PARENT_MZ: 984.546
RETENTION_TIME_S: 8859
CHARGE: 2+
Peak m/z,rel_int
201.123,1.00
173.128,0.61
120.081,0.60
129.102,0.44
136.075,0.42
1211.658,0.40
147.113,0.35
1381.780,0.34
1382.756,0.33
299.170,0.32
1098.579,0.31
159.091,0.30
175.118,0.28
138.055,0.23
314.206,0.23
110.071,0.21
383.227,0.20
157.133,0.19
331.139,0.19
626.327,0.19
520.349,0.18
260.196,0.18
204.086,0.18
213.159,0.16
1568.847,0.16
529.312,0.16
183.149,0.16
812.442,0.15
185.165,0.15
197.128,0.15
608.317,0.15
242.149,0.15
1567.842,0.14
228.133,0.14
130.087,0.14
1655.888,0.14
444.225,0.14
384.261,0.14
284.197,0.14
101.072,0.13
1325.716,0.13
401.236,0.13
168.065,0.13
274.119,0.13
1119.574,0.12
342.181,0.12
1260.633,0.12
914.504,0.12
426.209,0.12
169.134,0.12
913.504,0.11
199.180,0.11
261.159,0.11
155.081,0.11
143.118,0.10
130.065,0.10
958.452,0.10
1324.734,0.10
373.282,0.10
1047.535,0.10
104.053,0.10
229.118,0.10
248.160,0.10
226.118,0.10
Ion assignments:
m/z 147.113: y1 +K
m/z 260.196: y2 +L
m/z 373.282: y3 +L
m/z 520.349: y4 +F
m/z 812.442: y6 +YE
m/z 913.504: y7 +T
m/z 1098.579: y9 +NA
m/z 1211.658: y10 +I
m/z 1324.734: y11 +I
m/z 1381.780: y12 +G
m/z 1567.842: y13 +W
m/z 201.123: b2 +SL
m/z 314.206: b3 +I
m/z 401.236: b4 +S
m/z 129.102: y1-H2O
m/z 130.087: y1-NH3
m/z 383.227: b4-H2O
m/z 626.327: b6-H2O
m/z 173.128: a2
m/z 228.133: internal IN
m/z 261.159: internal FL
m/z 274.119: internal SW
m/z 284.197: internal GII
m/z 299.170: internal INA
m/z 331.139: internal SWG
m/z 444.225: internal ISWG
m/z 120.081: immonium F
m/z 136.075: immonium Y
m/z 159.091: immonium W
m/z 914.504: y7 isotope
m/z 1568.847: y13 isotope
Assignment: SLISWGIINATYEFLLK
Probability: 99%
Also possible: n/a
Calculated mass: 1967.0768 Da; Matched intensity: 63%; Cleavages seen: 13 of 16; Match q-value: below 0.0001; Neutral mass: 1967.077 Da

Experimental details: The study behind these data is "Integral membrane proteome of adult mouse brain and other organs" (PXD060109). The sample under study is from Mus musculus. Experimental condition: genotype: wild type; material: lung; extract: integral membrane fraction (carbonate-extracted); time: adult. Enzymatic digestion was performed using trypsin.